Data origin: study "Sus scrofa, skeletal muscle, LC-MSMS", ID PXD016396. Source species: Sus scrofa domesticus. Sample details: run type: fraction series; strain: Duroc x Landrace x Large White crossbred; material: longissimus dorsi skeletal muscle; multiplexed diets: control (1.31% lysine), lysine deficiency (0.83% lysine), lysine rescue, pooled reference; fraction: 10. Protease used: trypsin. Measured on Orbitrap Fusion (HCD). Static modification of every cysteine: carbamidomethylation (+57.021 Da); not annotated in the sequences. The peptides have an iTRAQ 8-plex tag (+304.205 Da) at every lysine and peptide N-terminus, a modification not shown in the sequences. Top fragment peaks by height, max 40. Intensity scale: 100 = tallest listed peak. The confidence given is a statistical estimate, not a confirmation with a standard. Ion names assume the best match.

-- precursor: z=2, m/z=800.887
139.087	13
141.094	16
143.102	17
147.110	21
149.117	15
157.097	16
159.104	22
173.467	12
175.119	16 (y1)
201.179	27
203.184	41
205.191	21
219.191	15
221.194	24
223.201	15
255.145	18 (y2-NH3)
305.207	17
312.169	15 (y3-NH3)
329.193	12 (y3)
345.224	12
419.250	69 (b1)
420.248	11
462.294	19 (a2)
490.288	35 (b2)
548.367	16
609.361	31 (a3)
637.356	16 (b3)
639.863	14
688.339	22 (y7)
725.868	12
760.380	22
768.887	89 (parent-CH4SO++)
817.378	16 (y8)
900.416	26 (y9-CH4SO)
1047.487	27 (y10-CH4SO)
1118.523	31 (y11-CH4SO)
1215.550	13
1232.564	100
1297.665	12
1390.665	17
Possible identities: {"NAFM[Oxidation]ENSASGPR": "99%"}
Modified residues: oxidation on M4 | Formula: C59[13C]7H105N20[15N]O23S | Calculated mass: 1599.7618 Da | Share of listed intensity explained: 46% | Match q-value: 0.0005 | Organism: Sus scrofa | Measured neutral mass: 1599.759 Da | Residues whose order the peaks leave open: N6-S9, G10-P11